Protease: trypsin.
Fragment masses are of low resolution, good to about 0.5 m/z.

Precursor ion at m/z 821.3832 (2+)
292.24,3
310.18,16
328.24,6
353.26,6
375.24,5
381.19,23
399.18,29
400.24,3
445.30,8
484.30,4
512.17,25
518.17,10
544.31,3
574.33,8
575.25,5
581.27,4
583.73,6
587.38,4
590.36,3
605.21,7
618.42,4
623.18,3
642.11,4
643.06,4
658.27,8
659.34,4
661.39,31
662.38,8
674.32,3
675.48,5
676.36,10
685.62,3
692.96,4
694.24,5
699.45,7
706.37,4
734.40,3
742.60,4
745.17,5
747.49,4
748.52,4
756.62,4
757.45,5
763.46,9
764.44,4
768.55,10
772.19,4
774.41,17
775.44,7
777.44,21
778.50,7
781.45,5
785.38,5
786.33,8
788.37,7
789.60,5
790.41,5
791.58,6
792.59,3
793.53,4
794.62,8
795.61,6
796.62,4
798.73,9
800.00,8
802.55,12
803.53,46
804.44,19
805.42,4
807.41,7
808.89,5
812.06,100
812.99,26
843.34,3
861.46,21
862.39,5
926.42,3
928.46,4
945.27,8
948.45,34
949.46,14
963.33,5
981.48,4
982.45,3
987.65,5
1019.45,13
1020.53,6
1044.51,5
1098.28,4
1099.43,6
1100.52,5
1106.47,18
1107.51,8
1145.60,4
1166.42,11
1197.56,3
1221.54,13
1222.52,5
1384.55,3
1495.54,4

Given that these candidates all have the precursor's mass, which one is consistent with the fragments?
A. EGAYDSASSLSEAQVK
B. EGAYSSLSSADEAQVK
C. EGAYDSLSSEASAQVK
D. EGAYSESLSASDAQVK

Choice A, EGAYDSASSLSEAQVK. Tally of matched b and y ions: 18 for A, 9 for B, 10 for C and 8 for D.

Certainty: confident
Ions assigned: 445.30 [y4+], 518.17 [b5-H2O+], 574.33 [y5+], 605.21 [b6-H2O+], 623.18 [b6+], 661.39 [y6+], 662.38 [y6+ iso1], 676.36 [b7-H2O+], 694.24 [b7+], 774.41 [y7+], 775.44 [y7+ iso1], 812.06 [parent-H2O++], 843.34 [y8-H2O+], 861.46 [y8+], 862.39 [y8+ iso1], 948.45 [y9+], 949.46 [y9+ iso1], 963.33 [b10-H2O+], 981.48 [b10+], 1019.45 [y10+], 1020.53 [y10+ iso1], 1106.47 [y11+], 1107.51 [y11+ iso1], 1197.56 [b12+], 1221.54 [y12+], 1222.52 [y12+ iso1], 1384.55 [y13+], 1495.54 [b15+]